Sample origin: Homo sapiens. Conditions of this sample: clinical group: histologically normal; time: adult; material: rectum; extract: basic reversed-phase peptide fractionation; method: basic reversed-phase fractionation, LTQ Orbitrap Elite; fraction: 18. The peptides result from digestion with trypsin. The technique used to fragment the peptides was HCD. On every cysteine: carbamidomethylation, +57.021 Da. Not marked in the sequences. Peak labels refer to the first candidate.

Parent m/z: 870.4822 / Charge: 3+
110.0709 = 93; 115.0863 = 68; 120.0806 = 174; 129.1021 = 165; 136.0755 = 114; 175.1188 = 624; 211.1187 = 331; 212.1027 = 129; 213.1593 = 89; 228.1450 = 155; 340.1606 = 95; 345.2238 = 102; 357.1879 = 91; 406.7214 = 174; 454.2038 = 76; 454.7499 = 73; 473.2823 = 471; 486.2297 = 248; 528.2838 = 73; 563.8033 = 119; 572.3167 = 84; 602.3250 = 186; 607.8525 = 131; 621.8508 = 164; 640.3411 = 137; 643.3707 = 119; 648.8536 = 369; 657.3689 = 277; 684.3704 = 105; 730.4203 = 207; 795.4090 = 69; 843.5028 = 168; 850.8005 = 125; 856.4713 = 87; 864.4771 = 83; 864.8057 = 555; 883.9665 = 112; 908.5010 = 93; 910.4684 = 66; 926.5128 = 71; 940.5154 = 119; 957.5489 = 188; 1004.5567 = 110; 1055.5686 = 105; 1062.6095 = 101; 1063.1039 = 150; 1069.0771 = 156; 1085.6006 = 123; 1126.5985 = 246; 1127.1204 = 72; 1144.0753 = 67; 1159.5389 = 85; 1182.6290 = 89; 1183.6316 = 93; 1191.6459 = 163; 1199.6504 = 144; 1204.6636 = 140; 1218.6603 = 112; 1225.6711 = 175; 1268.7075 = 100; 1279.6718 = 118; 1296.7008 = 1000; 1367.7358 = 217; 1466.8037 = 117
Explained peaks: 175.1188 y1, 345.2238 y3, 473.2823 y4, 602.3250 y5, 730.4203 y6, 843.5028 y7, 957.5489 y8, 1085.6006 y9, 1199.6504 y10, 1296.7008 y11, 648.8536 y11++, 1367.7358 y12, 684.3704 y12++, 1466.8037 y13, 1062.6095 y19++, 1127.1204 y20++, 1191.6459 y21++, 228.1450 b2, 357.1879 b3, 486.2297 b4, 406.7214 b7++, 572.3167 b10++, 621.8508 b11++, 657.3689 b12++, 883.9665 b16++, 940.5154 b17++, 1004.5567 b18++, 1069.0771 b19++, 1182.6290 y10-NH3, 1279.6718 y11-NH3, 640.3411 y11-NH3++, 211.1187 b2-NH3, 340.1606 b3-NH3, 795.4090 b7-NH3, 908.5010 b8-NH3, 454.7499 b8-NH3++, 1055.5686 b9-NH3, 528.2838 b9-NH3++, 1126.5985 b10-NH3, 563.8033 b10-NH3++, 1225.6711 b11-NH3, 864.4771 precursor-H2O+++, 864.8057 precursor-NH3+++, 212.1027 int PN, 454.2038 int PNQN, 120.0806 immonium F, 1063.1039 y19++ isotope, 1183.6316 y10-NH3 isotope
Best match: AREEGIRLFAVAPNQNLKEQGLR
Certainty: 0.99
Modified residues: none
Formula: C113H189N37O34
Calculated mass: 2608.4198 Da
Share of listed intensity explained: 85%
Protein: Collagen alpha-2(VI) chain (COL6A2, P12110)
Location: 180-202
Species: Homo sapiens
Observed mass: 2608.425 Da